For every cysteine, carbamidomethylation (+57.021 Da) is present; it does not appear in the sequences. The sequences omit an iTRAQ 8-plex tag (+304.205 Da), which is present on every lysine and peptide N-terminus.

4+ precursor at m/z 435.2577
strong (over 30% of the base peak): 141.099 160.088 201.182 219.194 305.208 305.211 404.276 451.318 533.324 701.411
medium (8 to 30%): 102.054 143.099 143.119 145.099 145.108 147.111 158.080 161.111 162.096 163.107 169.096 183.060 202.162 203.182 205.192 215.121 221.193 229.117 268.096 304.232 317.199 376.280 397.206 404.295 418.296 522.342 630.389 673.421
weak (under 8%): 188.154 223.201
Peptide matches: {"VEPAIDTSGIK": 0.99}
Modifications: only the fixed ones
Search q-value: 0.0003
Neutral mass: 1737.002 Da
Order not fixed by the main ion series: I5-I10
Fragment annotation: 451.318: y1+, 533.324: b2+, 404.276: b1+, 305.211: cleaved tag, 701.411: b4+, 376.280: a1+, 673.421: a4+, 397.206: internal PAID, 102.054: imm E, 630.389: b3+

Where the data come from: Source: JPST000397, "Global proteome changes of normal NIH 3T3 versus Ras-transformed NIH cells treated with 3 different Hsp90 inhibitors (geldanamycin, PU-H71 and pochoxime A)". Sample species: Mus musculus. Sample details: material: cultured fibroblast cells; time: 24 h treatment; medium: DMEM with 10% fetal bovine serum; mixed in run: normal NIH-3T3 and Ras-transformed NIH-3T3 cells treated with vehicle (DMSO), geldanamycin, PU-H71 or pochoxime A. Enzymatic digestion was performed using trypsin. Data acquired on TripleTOF 5600.